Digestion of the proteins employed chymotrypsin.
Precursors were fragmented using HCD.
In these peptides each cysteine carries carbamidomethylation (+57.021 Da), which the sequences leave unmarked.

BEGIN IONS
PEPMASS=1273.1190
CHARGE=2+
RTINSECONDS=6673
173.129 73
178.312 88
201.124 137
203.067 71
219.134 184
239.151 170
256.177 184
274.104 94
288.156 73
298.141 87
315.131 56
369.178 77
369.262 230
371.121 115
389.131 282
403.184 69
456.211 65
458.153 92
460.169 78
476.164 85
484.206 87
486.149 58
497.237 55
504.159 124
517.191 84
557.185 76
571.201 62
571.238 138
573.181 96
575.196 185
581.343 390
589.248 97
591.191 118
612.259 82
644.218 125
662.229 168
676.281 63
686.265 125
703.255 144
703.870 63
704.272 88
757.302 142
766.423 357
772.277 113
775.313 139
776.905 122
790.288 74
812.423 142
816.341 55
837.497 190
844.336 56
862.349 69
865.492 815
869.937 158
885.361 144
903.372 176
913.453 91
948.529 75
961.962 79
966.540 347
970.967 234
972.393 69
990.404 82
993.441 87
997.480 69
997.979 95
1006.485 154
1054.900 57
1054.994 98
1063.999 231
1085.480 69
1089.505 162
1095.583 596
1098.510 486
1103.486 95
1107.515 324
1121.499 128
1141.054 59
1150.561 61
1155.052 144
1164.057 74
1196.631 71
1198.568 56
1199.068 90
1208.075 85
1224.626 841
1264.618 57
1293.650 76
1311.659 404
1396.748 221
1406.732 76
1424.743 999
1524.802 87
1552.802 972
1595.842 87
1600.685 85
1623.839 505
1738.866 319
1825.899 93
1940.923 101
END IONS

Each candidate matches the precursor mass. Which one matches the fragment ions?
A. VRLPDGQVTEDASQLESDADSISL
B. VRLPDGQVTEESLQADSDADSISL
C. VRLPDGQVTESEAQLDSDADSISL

Chosen: B (VRLPDGQVTEESLQADSDADSISL). Per candidate, the matched b and y ions number 18 for A, 27 for B and 21 for C.

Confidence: near certain, 99%
Ions assigned:
m/z 219.134: y2
m/z 993.441: y10
m/z 1121.499: y11
m/z 256.177: b2
m/z 369.262: b3
m/z 581.343: b5
m/z 766.423: b7
m/z 865.492: b8
m/z 966.540: b9
m/z 1095.583: b10
m/z 1224.626: b11
m/z 1311.659: b12
m/z 1424.743: b13
m/z 1552.802: b14
m/z 776.905: b14^2
m/z 1623.839: b15
m/z 812.423: b15^2
m/z 1738.866: b16
m/z 869.937: b16^2
m/z 1825.899: b17
m/z 913.453: b17^2
m/z 1940.923: b18
m/z 970.967: b18^2
m/z 1006.485: b19^2
m/z 1063.999: b20^2
m/z 1107.515: b21^2
m/z 1164.057: b22^2
m/z 201.124: y2-H2O
m/z 1103.486: y11-H2O
m/z 239.151: b2-NH3
m/z 948.529: b9-H2O
m/z 1293.650: b12-H2O
m/z 1406.732: b13-H2O
m/z 703.870: b13-H2O^2
m/z 961.962: b18-H2O^2
m/z 997.480: b19-H2O^2
m/z 997.979: b19-NH3^2
m/z 1054.994: b20-H2O^2
m/z 1098.510: b21-H2O^2
m/z 1155.052: b22-H2O^2
m/z 1198.568: b23-H2O^2
m/z 1199.068: b23-NH3^2
m/z 837.497: a8
m/z 1196.631: a11
m/z 1396.748: a13
m/z 1524.802: a14
m/z 1595.842: a15
m/z 1264.618: parent-NH3^2
m/z 203.067: int(DS)
m/z 274.104: int(ADS)
m/z 288.156: int(SIS)
m/z 315.131: int(QAD)
m/z 389.131: int(ADSD)
m/z 403.184: int(DSIS)
m/z 497.237: int(PDGQV)